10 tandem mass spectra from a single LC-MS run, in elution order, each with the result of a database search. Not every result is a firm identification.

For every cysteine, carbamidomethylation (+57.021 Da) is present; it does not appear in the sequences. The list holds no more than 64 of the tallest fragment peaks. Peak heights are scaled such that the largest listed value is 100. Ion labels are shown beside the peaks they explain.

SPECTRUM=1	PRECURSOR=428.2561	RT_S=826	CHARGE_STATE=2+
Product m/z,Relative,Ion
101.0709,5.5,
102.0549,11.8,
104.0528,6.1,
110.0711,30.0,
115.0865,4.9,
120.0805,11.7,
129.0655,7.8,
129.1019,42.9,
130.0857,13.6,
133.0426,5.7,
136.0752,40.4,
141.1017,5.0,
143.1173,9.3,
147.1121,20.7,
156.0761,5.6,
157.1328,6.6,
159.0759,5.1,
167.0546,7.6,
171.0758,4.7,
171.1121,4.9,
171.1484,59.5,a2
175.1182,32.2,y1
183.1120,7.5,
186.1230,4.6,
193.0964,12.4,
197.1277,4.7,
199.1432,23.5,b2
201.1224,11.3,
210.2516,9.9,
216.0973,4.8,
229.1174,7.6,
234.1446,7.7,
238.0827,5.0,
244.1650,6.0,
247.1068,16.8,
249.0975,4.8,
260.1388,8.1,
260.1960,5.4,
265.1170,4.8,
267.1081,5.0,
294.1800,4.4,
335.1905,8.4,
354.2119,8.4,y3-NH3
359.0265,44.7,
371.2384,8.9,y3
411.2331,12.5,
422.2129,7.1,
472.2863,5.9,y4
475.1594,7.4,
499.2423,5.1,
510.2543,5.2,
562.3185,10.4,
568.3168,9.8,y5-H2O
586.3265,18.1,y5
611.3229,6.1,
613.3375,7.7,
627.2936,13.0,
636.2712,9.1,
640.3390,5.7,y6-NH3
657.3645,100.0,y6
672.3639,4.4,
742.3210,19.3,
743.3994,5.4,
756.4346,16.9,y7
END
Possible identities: {"VVANTPVR": "99%"}
Calculated monoisotopic mass: 854.4974 Da | Error: +0.3 ppm | Source protein: Indole-3-acetaldehyde oxidase-like (LOC116293509, A0A6P8HK99) | Location: 328-335

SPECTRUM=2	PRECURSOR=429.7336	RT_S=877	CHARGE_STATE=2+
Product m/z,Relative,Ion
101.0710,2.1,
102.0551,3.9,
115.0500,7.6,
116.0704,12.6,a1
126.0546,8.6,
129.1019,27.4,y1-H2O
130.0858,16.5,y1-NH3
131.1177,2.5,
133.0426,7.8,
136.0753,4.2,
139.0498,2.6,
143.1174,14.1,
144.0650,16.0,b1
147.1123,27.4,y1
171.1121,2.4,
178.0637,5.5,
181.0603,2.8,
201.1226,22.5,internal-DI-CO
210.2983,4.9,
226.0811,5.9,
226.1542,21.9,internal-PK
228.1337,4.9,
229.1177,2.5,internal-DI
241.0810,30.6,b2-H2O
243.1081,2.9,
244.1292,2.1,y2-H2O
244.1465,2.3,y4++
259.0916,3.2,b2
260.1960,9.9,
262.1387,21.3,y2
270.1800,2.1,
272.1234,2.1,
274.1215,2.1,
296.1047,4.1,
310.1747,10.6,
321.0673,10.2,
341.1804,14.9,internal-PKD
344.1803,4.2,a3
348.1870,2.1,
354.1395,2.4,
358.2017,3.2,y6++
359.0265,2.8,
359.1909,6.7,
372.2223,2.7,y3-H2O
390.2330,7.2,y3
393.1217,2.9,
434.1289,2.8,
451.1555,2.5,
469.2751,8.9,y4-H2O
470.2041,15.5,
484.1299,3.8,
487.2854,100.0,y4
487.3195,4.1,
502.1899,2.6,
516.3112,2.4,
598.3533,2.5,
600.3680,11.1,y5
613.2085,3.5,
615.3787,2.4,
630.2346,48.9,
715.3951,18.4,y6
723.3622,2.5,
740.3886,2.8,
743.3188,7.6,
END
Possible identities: {"[Acetyl]-TDIPKDK": "99%"}
Calculated monoisotopic mass: 857.4494 Da | Error: +3.7 ppm | Source protein: Myosin-2 essential light chain-like (LOC116306524, A0A6P8J4P7) | Location: 2-8

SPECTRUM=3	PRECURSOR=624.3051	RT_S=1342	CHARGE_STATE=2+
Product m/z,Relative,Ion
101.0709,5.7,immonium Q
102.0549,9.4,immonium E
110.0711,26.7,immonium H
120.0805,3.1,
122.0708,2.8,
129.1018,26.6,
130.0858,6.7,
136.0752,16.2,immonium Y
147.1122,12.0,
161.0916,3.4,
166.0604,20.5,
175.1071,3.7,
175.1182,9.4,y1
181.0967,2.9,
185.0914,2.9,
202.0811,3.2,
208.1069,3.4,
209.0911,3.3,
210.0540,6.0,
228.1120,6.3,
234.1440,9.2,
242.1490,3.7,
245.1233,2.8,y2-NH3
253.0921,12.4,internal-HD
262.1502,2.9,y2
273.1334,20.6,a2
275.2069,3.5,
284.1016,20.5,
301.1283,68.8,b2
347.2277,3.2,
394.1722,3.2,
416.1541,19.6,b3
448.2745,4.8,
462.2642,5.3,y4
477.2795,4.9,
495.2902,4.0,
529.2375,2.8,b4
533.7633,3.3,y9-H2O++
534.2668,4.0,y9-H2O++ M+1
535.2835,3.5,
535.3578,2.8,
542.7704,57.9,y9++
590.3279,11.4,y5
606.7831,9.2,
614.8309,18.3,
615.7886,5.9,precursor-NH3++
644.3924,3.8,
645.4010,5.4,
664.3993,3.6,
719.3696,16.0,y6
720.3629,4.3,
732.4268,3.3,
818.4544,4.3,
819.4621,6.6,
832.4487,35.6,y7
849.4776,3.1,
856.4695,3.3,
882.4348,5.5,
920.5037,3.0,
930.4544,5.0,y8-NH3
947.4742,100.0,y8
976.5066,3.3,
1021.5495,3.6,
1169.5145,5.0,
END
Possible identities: {"YHDLEQSLSR": "99%"}
Calculated monoisotopic mass: 1246.5942 Da | Error: +1.1 ppm | Source protein: GRIP and coiled-coil domain-containing protein 2-like (LOC116301995, A0A6P8IJG5) | Location: 1126-1135

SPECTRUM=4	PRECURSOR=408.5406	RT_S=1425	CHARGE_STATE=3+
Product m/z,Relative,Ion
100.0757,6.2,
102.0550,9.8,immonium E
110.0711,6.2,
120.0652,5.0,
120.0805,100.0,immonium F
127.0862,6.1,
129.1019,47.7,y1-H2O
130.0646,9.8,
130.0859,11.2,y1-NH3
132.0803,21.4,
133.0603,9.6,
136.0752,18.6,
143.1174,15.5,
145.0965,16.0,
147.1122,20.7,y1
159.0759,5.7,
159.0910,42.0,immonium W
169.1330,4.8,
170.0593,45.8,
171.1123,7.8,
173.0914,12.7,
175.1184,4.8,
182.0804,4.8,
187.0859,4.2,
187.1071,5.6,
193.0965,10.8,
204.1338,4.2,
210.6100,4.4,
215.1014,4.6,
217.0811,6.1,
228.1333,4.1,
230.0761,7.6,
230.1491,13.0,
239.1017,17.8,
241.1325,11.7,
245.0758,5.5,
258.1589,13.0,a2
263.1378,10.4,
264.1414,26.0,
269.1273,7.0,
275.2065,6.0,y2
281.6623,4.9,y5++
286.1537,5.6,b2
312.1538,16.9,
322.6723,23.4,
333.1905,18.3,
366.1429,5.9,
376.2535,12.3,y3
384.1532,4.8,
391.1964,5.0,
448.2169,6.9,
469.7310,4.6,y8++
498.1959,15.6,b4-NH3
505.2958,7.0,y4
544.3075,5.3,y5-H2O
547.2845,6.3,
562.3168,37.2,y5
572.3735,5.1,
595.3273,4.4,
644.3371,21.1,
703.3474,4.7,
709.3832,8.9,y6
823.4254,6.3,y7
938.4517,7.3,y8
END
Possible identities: {"WVDNFGETKK": "99%"}
Calculated monoisotopic mass: 1222.5982 Da | Error: +1.4 ppm | Source protein: Failed axon connections homolog (LOC116292858, A0A6P8HM51) | Location: 173-182

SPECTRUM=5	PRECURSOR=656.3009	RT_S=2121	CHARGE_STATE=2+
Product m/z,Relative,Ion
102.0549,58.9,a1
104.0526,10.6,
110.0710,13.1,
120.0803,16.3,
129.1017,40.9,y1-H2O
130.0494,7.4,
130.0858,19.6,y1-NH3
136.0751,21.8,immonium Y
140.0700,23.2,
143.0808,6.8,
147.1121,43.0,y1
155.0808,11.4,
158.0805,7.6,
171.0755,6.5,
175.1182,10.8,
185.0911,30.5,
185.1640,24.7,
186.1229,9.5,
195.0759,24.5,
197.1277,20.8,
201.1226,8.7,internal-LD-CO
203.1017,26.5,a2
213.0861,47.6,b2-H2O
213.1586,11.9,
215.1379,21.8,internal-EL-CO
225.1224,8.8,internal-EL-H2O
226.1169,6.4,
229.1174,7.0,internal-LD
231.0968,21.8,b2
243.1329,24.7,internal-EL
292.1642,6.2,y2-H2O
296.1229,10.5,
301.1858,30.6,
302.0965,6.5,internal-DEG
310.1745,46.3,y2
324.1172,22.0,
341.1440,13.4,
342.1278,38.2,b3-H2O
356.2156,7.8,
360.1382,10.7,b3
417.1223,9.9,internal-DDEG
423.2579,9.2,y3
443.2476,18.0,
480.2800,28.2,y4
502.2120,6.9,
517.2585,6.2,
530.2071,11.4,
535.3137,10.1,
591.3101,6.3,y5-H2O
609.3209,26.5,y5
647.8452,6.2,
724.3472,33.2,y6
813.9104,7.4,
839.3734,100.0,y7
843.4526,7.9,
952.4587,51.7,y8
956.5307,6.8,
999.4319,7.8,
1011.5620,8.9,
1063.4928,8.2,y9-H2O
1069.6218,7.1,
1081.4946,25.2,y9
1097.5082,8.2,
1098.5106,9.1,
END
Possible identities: {"ETELDDEGLYK": "99%"}
Calculated monoisotopic mass: 1310.5878 Da | Error: -0.4 ppm | Source protein: Titin-like isoform X3 (LOC116288075, A0A6P8HDK5) | Location: 5293-5303

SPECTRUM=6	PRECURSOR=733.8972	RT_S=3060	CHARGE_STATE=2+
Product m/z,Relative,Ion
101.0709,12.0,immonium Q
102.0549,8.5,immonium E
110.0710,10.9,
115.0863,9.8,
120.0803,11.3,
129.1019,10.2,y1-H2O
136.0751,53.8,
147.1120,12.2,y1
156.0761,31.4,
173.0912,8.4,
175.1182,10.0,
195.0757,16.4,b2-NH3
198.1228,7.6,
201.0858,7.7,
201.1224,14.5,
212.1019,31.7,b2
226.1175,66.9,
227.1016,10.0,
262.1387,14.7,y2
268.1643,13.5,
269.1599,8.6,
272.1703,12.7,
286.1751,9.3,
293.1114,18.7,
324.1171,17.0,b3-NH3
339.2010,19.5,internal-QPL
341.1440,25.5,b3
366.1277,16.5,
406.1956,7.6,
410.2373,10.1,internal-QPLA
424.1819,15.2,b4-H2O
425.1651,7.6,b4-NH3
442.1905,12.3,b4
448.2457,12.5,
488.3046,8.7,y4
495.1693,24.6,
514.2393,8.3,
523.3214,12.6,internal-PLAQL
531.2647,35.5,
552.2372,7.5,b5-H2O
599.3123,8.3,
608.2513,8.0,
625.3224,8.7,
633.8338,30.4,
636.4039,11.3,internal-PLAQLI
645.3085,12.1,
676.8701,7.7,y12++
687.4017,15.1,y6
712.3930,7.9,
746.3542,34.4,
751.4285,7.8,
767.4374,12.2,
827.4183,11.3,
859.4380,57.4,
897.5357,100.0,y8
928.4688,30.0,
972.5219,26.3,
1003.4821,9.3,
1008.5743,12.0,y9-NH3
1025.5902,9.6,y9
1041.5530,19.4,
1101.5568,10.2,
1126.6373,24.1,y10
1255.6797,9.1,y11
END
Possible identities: {"NPETQPLAQLIDK": "99%"}
Calculated monoisotopic mass: 1465.7777 Da | Error: +1.5 ppm | Source protein: Uncharacterized protein LOC116304415 (LOC116304415, A0A6P8IV47) | Location: 269-281

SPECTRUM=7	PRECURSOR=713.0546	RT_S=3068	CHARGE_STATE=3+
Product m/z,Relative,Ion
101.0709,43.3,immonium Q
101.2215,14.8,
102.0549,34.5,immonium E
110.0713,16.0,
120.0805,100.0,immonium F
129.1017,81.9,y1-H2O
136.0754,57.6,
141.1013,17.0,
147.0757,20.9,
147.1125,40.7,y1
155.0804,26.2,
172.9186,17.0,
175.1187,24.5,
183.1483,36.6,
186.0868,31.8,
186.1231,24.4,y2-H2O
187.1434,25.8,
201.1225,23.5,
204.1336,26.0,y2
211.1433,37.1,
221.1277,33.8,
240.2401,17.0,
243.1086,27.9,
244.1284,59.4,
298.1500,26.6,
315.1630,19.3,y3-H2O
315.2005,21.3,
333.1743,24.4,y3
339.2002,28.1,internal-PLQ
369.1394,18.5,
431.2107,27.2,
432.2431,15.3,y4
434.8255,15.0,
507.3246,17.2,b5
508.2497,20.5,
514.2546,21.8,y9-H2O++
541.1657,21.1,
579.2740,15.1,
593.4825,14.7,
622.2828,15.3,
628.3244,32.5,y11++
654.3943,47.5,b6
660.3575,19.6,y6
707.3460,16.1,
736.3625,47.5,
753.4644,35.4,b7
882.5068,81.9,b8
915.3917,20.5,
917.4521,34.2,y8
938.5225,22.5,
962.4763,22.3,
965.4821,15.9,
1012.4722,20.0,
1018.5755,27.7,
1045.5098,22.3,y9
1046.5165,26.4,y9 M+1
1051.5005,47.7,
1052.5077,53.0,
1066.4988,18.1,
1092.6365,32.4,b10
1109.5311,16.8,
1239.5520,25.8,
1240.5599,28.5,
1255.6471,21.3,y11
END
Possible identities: {"KPAPLFVEPLQEQEVVEGK": "99%"}
Calculated monoisotopic mass: 2136.1467 Da | Error: -2.2 ppm | Source protein: Titin-like isoform X3 (LOC116288075, A0A6P8HDK5) | Location: 11212-11230

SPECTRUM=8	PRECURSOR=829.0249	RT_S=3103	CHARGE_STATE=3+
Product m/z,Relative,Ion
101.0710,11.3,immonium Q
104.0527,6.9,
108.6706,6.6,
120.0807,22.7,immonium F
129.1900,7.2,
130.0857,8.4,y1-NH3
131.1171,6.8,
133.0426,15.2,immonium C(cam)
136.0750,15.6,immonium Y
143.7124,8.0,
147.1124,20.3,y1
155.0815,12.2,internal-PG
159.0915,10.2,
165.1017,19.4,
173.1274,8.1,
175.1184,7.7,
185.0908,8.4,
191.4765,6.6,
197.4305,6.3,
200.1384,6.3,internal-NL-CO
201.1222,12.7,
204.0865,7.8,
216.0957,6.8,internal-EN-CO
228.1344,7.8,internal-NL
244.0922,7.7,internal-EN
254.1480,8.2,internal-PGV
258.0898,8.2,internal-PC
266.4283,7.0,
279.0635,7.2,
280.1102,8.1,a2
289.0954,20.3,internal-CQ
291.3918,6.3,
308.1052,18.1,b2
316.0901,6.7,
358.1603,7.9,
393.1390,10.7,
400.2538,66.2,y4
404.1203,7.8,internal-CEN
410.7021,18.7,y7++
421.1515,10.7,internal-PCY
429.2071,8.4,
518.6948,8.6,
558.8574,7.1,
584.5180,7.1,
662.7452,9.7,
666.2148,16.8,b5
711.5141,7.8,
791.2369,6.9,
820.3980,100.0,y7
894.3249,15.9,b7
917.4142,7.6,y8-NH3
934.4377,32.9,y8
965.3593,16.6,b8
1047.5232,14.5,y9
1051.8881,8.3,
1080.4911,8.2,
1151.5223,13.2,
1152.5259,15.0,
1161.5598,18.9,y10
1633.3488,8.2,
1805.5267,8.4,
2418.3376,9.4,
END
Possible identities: {"FCENDLDACQANLNPCYPGVK": "99%"}
Calculated monoisotopic mass: 2484.0508 Da | Error: +0.8 ppm

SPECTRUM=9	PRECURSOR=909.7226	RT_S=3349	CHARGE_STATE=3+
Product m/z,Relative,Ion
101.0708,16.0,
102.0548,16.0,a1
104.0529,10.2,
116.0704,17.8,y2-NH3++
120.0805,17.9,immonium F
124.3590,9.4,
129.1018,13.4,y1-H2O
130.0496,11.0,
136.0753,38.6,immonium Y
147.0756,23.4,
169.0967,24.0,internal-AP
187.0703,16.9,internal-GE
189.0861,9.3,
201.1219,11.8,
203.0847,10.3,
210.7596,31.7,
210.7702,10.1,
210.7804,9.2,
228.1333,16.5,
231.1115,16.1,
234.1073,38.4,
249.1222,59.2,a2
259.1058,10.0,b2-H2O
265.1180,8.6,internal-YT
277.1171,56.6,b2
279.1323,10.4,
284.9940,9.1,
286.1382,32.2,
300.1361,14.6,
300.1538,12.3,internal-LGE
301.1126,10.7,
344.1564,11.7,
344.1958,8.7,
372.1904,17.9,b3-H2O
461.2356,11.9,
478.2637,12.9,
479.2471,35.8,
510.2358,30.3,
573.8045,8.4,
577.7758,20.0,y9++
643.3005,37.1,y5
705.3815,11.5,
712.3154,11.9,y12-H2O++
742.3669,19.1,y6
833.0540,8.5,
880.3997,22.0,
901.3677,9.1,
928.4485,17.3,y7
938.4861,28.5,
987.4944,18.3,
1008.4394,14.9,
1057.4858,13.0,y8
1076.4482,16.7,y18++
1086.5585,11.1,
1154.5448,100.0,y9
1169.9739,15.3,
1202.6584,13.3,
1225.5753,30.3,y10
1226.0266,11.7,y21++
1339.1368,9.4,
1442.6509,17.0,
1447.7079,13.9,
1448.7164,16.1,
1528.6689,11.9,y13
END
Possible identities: {"EFLGEYTDDESSEAPEWVHEETK": "90%"}
Calculated monoisotopic mass: 2726.1508 Da | Error: -1.8 ppm | Source protein: Reticulocalbin-3 (LOC116294961, A0A6P8HQ76) | Location: 208-230

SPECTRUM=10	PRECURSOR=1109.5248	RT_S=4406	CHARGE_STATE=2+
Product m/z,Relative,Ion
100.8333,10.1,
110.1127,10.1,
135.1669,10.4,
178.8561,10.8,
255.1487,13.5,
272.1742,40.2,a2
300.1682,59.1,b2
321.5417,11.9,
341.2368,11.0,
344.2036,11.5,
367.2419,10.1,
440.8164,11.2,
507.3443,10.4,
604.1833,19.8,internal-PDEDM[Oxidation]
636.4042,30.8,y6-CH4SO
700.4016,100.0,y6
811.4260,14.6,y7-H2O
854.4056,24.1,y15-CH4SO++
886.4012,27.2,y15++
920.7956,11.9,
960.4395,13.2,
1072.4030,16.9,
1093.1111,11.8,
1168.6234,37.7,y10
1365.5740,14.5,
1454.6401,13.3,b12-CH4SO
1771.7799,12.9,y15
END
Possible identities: {"WLFPDEDM[Oxidation]PLEEPPVM[Oxidation]IK": "60%"}

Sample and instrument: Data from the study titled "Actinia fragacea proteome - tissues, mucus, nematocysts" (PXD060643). Material from Actinia fragacea was analysed. Experimental condition: extract: SDT buffer protein extract, trypsin digest. The proteins underwent trypsin digestion. Acquisition was done on Q Exactive HF.